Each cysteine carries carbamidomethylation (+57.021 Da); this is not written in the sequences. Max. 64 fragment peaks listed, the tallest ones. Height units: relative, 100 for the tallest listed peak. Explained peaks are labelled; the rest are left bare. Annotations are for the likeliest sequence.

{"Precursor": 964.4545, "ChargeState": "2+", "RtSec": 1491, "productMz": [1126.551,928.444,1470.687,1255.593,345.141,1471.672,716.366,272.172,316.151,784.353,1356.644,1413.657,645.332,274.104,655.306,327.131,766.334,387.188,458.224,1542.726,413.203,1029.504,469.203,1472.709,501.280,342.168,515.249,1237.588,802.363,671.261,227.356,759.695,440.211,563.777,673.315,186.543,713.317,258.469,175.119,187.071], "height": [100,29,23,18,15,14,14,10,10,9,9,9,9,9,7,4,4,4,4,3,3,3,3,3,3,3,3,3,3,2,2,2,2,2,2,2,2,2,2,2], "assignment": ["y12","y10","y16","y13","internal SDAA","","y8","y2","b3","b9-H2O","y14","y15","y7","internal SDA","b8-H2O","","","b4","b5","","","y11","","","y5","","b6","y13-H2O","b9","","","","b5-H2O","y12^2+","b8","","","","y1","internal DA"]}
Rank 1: LSDAAGGTEPTPDAGSGATPR
Probability correct: 99%
Other possibilities: none
Theoretical neutral mass: 1926.8919 Da
Error: +1.3 ppm
Cleavages seen: 14 of 20
Stretches of unproven order: L1-D3, P12-D13, G15-S16, G17-T19

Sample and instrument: The biological source of the sample is Paracoccus denitrificans PD1222. The study asks how marine Proteobacteria assimilate glyoxylate derived from glycolate, and proposes the β-hydroxyaspartate cycle. The proteome of Paracoccus denitrificans grown on glycolate was compared with growth on succinate, with four replicate cultures per carbon source. Sample details: strain: PD1222; material: cells; time: mid-exponential phase; extract: SDS lysate, tryptic peptides (SP3). The protease used was trypsin. Instrument | Q Exactive.